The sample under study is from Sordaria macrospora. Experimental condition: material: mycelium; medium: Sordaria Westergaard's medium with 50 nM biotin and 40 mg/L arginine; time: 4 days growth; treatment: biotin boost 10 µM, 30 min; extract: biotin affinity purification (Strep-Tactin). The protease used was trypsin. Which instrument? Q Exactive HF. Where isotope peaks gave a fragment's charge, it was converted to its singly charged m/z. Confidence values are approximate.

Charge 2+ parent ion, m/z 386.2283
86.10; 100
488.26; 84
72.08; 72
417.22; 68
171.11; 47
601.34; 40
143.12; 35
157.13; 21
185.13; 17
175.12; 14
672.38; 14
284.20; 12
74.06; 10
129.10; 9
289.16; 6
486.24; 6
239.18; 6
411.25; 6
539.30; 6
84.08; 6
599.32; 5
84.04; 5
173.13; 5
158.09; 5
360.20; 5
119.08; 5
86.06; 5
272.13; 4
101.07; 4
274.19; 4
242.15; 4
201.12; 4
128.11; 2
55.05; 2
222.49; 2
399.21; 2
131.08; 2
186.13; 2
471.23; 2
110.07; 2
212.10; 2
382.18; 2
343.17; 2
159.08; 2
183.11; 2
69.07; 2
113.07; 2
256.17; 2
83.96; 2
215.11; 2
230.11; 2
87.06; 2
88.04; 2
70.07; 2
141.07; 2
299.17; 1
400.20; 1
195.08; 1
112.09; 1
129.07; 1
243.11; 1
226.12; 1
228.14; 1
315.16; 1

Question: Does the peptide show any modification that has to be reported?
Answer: None to report.

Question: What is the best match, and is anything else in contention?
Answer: VALQAGGR
Match confidence: almost certain

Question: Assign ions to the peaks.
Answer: 72.08 is V immonium; 84.04 is Q-NH3 immonium; 86.10 is L/I immonium; 101.07 is Q immonium; 112.09 is R-NH3 immonium; 129.07 is int. AG; 143.12 is a2; 157.13 is int. AL-CO; 158.09 is y1-NH3; 171.11 is b2; 175.12 is y1; 185.13 is int. AL; 215.11 is y2-NH3; 242.15 is int. LQ; 272.13 is y3-NH3; 284.20 is b3; 289.16 is y3; 343.17 is y4-NH3; 360.20 is y4; 471.23 is y5-NH3; 488.26 is y5; 601.34 is y6; 672.38 is y7

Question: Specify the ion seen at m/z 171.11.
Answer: m/z 171.11 = b2; the first 2 residues (VA), charge 1+.

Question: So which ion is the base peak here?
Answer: m/z 86.10 = L/I immonium; the immonium ion of leucine or isoleucine.

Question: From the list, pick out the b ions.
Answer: b2 and b3.